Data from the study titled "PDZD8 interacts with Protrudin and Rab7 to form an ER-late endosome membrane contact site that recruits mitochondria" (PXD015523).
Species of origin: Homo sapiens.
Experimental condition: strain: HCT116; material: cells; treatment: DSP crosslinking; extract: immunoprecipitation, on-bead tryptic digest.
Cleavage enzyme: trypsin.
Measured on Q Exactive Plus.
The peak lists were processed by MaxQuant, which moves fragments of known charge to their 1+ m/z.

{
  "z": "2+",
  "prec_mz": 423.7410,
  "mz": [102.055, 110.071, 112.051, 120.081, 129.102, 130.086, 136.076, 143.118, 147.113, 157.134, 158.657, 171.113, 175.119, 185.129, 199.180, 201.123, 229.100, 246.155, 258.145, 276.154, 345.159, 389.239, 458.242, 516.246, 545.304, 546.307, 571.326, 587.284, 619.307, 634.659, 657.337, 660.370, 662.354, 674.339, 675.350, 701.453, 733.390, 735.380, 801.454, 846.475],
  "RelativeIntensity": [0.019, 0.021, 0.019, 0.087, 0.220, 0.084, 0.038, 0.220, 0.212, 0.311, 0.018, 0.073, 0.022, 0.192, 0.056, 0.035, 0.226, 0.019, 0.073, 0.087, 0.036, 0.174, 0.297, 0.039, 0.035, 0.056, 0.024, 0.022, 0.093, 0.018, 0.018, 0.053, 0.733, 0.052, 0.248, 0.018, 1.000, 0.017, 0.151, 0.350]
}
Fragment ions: imm E = 102.055; y1-H2O+ = 129.102; y1-NH3+ = 130.086; y1+ = 147.113; a2+ = 157.134; b2+ = 185.129; y2-H2O+ = 258.145; y2+ = 276.154; b3+ = 345.159; y3+ = 389.239; b4+ = 458.242; internal-C[Carbamidomethyl]LLE = 516.246; b5+ = 571.326; y5+ = 662.354; y6+ = 733.390; precursor+ = 846.475
What it could be:
- IAC[Carbamidomethyl]LLEK [almost certain]
Mods: carbamidomethylation on C3
Calculated mass: 845.4681 Da
Intensity explained: 70%
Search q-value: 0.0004
Observed mass: 845.467 Da
Residues whose order the peaks leave open: none